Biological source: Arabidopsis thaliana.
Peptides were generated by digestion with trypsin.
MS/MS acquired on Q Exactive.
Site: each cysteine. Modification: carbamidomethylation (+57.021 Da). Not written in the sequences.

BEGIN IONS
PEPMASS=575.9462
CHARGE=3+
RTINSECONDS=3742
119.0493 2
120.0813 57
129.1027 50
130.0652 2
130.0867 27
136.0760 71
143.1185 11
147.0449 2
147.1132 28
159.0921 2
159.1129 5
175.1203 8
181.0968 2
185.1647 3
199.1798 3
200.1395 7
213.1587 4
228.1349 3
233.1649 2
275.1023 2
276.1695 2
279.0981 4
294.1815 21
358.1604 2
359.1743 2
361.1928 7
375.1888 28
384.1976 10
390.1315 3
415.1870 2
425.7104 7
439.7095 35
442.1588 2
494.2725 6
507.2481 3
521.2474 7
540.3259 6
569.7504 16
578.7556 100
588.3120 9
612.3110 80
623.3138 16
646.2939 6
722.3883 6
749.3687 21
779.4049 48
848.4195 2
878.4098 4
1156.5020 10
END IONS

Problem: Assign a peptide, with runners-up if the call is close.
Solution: [+42.0106]-ANRIDHEYDYLFK (0.99)

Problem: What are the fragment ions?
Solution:
ion	m/z
Imm-F	120.08
y1-H2O	129.10
y1-NH3	130.09
Imm-Y	136.08
y1	147.11
y2-H2O	276.17
YD internal	279.10
y2	294.18
b6 2+	375.19
b3	384.20
b7 2+	439.71
YDY internal	442.16
b9-H2O 2+	569.75
b9 2+	578.76
b5	612.31
b6	749.37
y6	848.42
b7	878.41
b9	1156.50

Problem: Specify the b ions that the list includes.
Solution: b3, b5, b6, b7 and b9.

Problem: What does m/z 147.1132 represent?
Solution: The signal at m/z 147.1132 corresponds to y1, namely the last residue (K), charge 1+.

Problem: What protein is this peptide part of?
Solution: Ras-related protein RABA2b (RABA2B, Q9LNW1), residues 2 to 14.